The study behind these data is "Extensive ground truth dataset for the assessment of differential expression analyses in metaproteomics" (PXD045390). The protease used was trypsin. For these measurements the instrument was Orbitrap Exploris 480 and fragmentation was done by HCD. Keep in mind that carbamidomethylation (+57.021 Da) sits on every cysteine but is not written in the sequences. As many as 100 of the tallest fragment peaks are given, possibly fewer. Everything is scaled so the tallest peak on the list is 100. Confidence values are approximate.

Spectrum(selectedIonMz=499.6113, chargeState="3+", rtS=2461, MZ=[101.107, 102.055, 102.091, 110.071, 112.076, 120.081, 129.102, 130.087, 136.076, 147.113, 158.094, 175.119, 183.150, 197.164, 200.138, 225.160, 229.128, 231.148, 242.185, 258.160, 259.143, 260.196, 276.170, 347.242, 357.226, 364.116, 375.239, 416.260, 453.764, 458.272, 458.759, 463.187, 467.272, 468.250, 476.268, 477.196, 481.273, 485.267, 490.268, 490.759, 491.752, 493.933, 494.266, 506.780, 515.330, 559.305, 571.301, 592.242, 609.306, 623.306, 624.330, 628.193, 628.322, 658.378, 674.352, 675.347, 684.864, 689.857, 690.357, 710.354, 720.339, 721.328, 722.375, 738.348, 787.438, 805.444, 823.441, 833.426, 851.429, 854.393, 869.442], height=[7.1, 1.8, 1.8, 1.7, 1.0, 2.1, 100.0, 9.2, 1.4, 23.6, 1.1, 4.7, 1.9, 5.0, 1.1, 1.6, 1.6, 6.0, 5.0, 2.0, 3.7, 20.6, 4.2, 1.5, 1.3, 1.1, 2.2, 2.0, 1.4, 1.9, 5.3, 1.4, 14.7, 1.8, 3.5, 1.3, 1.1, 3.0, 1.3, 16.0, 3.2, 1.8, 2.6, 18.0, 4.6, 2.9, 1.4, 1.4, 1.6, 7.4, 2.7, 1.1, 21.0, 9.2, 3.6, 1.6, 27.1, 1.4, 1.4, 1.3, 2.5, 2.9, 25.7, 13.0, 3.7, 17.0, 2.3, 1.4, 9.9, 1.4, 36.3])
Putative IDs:
* KLNEPREDVAVAR | 99%
Intensity explained: 22%; Neutral mass: 1495.812 Da; Order not fixed by the main ion series: P5-D8, A10-A12
Matched peaks: y1 at 175.119 | y4 at 416.260 | y5 at 515.330 | y9^2 at 506.780 | y10^2 at 571.301 | y11^2 at 628.322 | y12^2 at 684.864 | b2 at 242.185 | b4 at 485.267 | b8^2 at 491.752 | y1-NH3 at 158.094 | y2-NH3 at 229.128 | b2-NH3 at 225.160 | b4-NH3 at 468.250 | a1 at 101.107 | prec-NH3^3 at 493.933 | imm E at 102.055 | prec-NH3^3 M+1 at 494.266
Probably co-isolated: KFVM(+15.99)SELK, charge 2, m/z 499.27; its peaks: y1 at 147.113 | y2 at 260.196 | b2 at 276.170 | b3 at 375.239 | y4 at 476.268 | b5 at 609.306 | y5 at 623.306 | y6 at 722.375 | b6 at 738.348 | b7 at 851.429 | y7 at 869.442